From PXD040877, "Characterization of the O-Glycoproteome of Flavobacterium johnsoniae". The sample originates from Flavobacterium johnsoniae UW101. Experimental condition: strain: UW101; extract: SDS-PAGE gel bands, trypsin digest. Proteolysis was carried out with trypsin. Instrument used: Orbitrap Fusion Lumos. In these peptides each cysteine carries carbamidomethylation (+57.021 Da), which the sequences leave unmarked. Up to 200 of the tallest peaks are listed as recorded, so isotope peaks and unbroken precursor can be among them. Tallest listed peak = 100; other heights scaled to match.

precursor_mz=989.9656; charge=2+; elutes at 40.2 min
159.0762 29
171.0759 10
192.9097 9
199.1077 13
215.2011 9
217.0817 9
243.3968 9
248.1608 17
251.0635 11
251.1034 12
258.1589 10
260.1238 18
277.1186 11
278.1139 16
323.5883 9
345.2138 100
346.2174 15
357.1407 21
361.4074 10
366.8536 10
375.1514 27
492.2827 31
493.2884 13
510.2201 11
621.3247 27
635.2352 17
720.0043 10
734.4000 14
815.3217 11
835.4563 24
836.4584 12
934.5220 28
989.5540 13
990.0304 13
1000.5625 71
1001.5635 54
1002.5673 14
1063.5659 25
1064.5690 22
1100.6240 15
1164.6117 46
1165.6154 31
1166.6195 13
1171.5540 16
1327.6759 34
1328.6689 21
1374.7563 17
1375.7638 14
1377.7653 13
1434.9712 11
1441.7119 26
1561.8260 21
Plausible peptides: no reliable match